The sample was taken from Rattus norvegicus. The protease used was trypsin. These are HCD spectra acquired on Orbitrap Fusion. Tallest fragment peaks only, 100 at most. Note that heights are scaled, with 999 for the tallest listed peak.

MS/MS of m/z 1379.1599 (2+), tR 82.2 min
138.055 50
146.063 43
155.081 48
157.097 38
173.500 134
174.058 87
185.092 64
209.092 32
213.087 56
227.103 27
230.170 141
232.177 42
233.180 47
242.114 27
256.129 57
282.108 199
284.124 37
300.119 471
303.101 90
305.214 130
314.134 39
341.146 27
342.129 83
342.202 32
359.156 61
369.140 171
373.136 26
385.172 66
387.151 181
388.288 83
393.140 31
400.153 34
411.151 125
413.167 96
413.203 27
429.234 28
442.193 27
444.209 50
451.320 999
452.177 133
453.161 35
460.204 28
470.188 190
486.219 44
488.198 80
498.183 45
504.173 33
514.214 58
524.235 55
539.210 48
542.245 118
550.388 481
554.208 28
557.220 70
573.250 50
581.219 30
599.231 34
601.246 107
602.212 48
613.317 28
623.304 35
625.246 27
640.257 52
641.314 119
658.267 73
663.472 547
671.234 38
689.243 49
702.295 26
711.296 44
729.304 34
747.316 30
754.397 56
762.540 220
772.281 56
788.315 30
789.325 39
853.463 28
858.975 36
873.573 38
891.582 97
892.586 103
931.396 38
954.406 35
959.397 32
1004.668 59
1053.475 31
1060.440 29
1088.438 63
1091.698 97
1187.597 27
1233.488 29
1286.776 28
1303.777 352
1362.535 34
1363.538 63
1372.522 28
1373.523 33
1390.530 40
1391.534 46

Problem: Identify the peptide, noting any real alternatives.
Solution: [Acetyl]-MEPSDSTSTAM[Oxidation]EEPDSLEVLVK[TMTpro]
Confidence: almost certain, 99%

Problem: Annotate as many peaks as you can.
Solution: 451.32 is y1+, 550.39 is y2+, 663.47 is y3+, 762.54 is y4+, 891.58 is y5+, 1004.67 is y6+, 1091.70 is y7+, 1303.78 is y9+, 174.06 is b1+, 303.10 is b2+, 400.15 is b3+, 602.21 is b5+, 689.24 is b6+, 873.57 is y5-H2O+, 671.23 is b6-H2O+, 772.28 is b7-H2O+, 1390.53 is b13-CH4SO+, 146.06 is a1+, 282.11 is internal PSD-H2O, 300.12 is internal PSD, 314.13 is internal EPS, 342.13 is internal EPD, 342.20 is internal LEV, 387.15 is internal PSDS, 413.20 is internal PDSL, 429.23 is internal SLEV, 488.20 is internal PSDST, 542.25 is internal PDSLE, 641.31 is internal PDSLEV, 305.21 is cleaved tag, 892.59 is y5+ M+1, 1391.53 is b13-CH4SO+ M+1

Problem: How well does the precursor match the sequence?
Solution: Calculated m/z 1379.1545 implies an error of +3.9 ppm.

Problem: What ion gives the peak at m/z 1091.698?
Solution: The ion y7+ gives the peak at m/z 1091.698; it corresponds to the last 7 residues (SLEVLVK), charge 1+.